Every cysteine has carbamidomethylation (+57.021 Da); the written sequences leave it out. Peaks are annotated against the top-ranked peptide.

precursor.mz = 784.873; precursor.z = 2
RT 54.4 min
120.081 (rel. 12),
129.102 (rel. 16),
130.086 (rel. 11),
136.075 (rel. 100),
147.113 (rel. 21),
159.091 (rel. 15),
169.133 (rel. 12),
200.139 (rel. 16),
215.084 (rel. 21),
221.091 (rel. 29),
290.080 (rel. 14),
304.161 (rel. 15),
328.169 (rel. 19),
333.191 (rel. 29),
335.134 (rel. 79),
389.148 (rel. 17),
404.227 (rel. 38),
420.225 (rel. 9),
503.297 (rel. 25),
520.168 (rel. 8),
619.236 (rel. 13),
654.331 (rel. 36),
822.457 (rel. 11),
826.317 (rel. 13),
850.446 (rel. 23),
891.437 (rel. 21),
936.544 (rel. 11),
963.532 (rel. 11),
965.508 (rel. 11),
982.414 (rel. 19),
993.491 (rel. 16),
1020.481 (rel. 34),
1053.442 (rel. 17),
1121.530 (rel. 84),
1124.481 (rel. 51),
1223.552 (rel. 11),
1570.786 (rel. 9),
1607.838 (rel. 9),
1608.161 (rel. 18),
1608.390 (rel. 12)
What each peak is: 136.08 imm(Y), 1121.53 y9, 335.13 b3, 404.23 y3, 1020.48 y8, 333.19 y2, 221.09 b2, 503.30 y4, 891.44 y7, 147.11 y1, 389.15 internal-CEV, 129.10 y1-H2O, 159.09 imm(W), 290.08 internal-EC, 130.09 y1-NH3, 520.17 internal-TECE
Suggested sequence: YGNITECEVVAWK 0.99
Calculated monoisotopic mass: 1567.7341 Da; Cleavages seen: 9 of 12; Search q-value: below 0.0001; Precursor neutral mass: 1567.731 Da

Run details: The specimen is from Schistosoma mansoni. Conditions of this sample: material: esophageal fragment of adult worm; time: adult, 45 days after mouse infection. The proteins had been digested by trypsin. Instrument: Q Exactive HF.